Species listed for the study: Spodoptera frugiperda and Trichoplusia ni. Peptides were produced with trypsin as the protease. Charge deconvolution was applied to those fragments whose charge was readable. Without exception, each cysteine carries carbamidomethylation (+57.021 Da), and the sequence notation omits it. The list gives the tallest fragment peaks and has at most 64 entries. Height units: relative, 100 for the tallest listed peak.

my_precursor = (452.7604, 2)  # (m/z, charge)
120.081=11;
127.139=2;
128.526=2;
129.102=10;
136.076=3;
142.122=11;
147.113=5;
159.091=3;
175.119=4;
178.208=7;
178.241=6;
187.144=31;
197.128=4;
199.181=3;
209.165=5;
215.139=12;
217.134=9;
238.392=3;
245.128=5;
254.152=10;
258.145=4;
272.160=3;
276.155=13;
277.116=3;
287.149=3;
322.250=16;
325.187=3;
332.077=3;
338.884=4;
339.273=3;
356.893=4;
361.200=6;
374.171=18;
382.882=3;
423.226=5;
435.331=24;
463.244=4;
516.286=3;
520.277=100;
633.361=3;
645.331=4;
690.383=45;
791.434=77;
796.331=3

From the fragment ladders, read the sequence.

Precursor m/z 452.7604 at 2+ works out to 903.506 Da neutral mass.

Take water plus a proton (19.018) as the start and read the y series from the C-terminus:
y1 147.113: +128.095 = K
y2 276.155: +129.042 = E
y3 423.226: +147.071 = F
y4 520.277: +97.051 = P
y5 633.361: +113.084 = L/I
y6 690.383: +57.022 = G
y7 791.434: +101.051 = T
What is left from the last y ion to MH+: 113.08 = L/I

b-ion series, N-terminus onward, starting at 1.007 (a proton):
b2 215.139: +214.132 = a gap, perhaps L/I + T
b3 272.160: +57.021 = G

Spectrum assigned to ITGLPFEK (calc. 903.507 Da). The mass differences alone cannot distinguish L from I.

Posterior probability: 0.99
Labelled peaks: 120.081: immonium F | 129.102: y1-H2O | 147.113: y1 | 187.144: a2 | 197.128: b2-H2O | 215.139: b2 | 217.134: internal PF-CO | 245.128: internal PF | 254.152: b3-H2O | 258.145: y2-H2O | 272.160: b3 | 276.155: y2 | 277.116: internal FE | 374.171: internal PFE | 423.226: y3 | 520.277: y4 | 633.361: y5 | 690.383: y6 | 791.434: y7